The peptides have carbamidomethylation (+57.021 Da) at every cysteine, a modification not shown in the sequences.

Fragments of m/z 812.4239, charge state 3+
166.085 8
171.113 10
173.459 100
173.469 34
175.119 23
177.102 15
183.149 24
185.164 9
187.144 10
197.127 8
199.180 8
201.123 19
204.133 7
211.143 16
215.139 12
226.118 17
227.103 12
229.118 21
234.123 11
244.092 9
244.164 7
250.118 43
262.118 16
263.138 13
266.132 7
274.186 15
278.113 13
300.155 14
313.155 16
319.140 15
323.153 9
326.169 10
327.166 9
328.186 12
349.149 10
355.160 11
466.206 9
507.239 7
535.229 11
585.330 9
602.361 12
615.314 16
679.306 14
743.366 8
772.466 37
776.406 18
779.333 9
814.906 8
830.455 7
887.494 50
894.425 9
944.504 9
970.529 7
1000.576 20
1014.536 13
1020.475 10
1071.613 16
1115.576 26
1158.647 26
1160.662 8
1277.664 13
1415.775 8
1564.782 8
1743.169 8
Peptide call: NYPQEFIQTGVSAIDGLNTLVR
Estimated probability: 99%
Molecular formula: C108H171N29O35
Monoisotopic mass: 2434.2492 Da
Precursor mass error: +0.3 ppm
Share of listed intensity explained: 34%
Backbone bonds with an ion: 11 of 21
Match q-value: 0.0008
Measured neutral mass: 2434.250 Da
Order taken from the database: N1-Y2, P3-F6, I7-Q8, T9-V11, G16-L17, N18-L20
Peak identities:
166.085 8 ?
171.113 10 ?
173.459 100 ?
173.469 34 ?
175.119 23 y1
177.102 15 ?
183.149 24 ?
185.164 9 ?
187.144 10 ?
197.127 8 ?
199.180 8 ?
201.123 19 ?
204.133 7 ?
211.143 16 ?
215.139 12 ?
226.118 17 ?
227.103 12 ?
229.118 21 ?
234.123 11 ?
244.092 9 ?
244.164 7 ?
250.118 43 a2
262.118 16 ?
263.138 13 ?
266.132 7 ?
274.186 15 y2
278.113 13 b2
300.155 14 internal AID
313.155 16 ?
319.140 15 ?
323.153 9 ?
326.169 10 ?
327.166 9 ?
328.186 12 ?
349.149 10 ?
355.160 11 internal PQE
466.206 9 ?
507.239 7 ?
535.229 11 ?
585.330 9 y5-NH3
602.361 12 y5
615.314 16 internal PQEFI
679.306 14 ?
743.366 8 internal PQEFIQ
772.466 37 y7
776.406 18 ?
779.333 9 b6
814.906 8 ?
830.455 7 ?
887.494 50 y8
894.425 9 ?
944.504 9 ?
970.529 7 ?
1000.576 20 y9
1014.536 13 ?
1020.475 10 b8
1071.613 16 y10
1115.576 26 ?
1158.647 26 y11
1160.662 8 ?
1277.664 13 ?
1415.775 8 y14
1564.782 8 ?
1743.169 8 ?

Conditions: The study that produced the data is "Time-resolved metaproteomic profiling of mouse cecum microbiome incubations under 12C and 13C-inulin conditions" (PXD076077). The proteins underwent trypsin digestion. Tandem mass spectra were obtained on Orbitrap Fusion by means of HCD fragmentation.